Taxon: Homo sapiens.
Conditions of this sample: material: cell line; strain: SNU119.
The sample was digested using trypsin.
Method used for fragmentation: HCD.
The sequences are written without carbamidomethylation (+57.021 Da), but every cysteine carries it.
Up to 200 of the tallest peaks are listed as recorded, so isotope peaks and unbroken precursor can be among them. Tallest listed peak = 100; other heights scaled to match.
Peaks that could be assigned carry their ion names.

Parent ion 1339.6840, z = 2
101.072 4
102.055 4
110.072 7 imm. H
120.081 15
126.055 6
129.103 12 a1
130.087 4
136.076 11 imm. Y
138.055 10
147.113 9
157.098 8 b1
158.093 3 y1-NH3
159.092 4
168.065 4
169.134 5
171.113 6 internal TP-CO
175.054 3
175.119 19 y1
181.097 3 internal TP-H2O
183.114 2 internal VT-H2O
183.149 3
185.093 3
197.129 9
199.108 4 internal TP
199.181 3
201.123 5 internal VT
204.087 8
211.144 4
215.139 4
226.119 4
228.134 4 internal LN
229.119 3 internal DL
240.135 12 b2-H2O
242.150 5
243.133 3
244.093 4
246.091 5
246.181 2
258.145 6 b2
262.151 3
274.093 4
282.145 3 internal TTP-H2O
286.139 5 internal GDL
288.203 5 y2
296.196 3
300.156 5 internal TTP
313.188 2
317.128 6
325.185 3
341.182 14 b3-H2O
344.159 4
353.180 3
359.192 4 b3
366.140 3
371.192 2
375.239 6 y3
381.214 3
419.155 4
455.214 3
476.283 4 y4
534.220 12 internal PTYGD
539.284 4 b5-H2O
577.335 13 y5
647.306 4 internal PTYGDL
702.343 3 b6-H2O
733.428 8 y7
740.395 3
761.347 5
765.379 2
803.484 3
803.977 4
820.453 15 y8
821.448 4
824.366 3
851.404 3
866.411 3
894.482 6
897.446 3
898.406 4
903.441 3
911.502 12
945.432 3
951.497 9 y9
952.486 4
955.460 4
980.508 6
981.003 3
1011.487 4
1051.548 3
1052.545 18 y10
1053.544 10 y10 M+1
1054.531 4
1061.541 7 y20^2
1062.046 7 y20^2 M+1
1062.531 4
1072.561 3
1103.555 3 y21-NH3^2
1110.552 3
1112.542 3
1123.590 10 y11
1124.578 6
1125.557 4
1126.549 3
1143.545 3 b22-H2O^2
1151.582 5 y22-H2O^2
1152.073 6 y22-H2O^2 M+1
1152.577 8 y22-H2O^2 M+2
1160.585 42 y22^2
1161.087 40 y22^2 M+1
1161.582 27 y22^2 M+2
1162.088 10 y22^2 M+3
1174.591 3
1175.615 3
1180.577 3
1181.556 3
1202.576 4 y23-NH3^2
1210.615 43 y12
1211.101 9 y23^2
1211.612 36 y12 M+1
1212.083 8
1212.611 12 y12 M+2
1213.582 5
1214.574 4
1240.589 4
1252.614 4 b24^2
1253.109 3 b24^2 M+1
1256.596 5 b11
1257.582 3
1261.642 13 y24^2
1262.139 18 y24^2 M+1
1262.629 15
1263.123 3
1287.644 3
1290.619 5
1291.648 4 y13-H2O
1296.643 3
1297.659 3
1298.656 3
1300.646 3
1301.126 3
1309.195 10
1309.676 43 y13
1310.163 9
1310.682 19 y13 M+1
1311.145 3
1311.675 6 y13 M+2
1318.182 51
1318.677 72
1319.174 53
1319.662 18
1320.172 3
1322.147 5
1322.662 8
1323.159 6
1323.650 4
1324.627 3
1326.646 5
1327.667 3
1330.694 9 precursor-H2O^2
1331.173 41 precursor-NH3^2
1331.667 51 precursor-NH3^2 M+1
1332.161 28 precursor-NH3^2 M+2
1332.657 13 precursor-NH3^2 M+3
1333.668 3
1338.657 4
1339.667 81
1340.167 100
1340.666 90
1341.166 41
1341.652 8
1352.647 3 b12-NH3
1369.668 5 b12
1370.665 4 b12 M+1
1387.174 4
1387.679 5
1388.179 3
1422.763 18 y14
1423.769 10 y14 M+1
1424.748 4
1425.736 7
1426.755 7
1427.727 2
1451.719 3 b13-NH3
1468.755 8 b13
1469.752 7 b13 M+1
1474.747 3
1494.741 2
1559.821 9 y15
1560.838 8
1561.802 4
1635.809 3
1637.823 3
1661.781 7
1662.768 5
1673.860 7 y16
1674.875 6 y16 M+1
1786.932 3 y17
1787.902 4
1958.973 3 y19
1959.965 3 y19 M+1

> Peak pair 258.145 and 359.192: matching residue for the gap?
The gap amounts to 101.047; the matching residue is threonine (T) at residue mass 101.048.

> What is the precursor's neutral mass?
The value is 2677.353 Da, the product of (m/z − 1.00728) and 2.

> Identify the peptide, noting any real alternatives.
(carb)-LTTPTYGDLNHLVSATMSGVTTSLR
Estimated confidence: very strong, 99%

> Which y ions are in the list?
y1, y2, y3, y4, y5, y7, y8, y9, y10, y11, y12, y13, y14, y15, y16, y17, y19, y20, y22, y23 and y24.